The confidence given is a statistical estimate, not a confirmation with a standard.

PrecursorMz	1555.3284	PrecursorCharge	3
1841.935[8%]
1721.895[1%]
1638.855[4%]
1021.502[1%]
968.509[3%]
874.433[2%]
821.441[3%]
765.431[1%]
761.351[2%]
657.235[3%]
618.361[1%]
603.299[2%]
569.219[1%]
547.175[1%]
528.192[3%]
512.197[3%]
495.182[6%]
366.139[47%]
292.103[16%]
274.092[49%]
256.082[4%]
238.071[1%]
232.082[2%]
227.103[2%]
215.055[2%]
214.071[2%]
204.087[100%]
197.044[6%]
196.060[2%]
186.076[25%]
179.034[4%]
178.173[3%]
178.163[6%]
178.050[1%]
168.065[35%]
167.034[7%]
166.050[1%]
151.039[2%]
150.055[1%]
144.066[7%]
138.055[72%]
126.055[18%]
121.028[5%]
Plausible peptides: {"MTQESALIFPFLNK with an N-glycan of about 3024 Da, composition not settled, taking the precursor as the M+1 isotope peak": "90%"}
Peak annotations:
1841.935[8%] [Y1]
1721.895[1%] [?]
1638.855[4%] [Y0]
1021.502[1%] [b9]
968.509[3%] [?]
874.433[2%] [b8]
821.441[3%] [?]
765.431[1%] [y6]
761.351[2%] [b7]
657.235[3%] [HexHexNAcNeuAc]
618.361[1%] [y5]
603.299[2%] [?]
569.219[1%] [?]
547.175[1%] [?]
528.192[3%] [Hex2HexNAc]
512.197[3%] [HexHexNAcFuc]
495.182[6%] [?]
366.139[47%] [HexHexNAc]
292.103[16%] [NeuAc]
274.092[49%] [NeuAc-H2O]
256.082[4%] [?]
238.071[1%] [?]
232.082[2%] [?]
227.103[2%] [?]
215.055[2%] [?]
214.071[2%] [?]
204.087[100%] [HexNAc]
197.044[6%] [?]
196.060[2%] [?]
186.076[25%] [HexNAc-H2O]
179.034[4%] [?]
178.173[3%] [?]
178.163[6%] [?]
178.050[1%] [?]
168.065[35%] [HexNAc-2H2O]
167.034[7%] [?]
166.050[1%] [?]
151.039[2%] [?]
150.055[1%] [?]
144.066[7%] [HexNAc fragment]
138.055[72%] [HexNAc fragment]
126.055[18%] [?]
121.028[5%] [?]

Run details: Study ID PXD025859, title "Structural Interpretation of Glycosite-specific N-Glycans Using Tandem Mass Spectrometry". Proteins reduced (DTT), alkylated (iodoacetamide), trypsin digested twice, desalted on C18/HLB; intact glycopeptides enriched by Oasis MAX and/or ZIC-HILIC in different orders; some treated with exoglycosidases; LC-MS/MS on Orbitrap Fusion Lumos with stepped collision energy. The sample: organism: Mus musculus; material: brain; treatment: untreated; extract: C18 desalting, MAX then HILIC glycopeptide enrichment. The proteins underwent trypsin digestion. Recorded with HCD fragmentation (instrument: Orbitrap Fusion Lumos).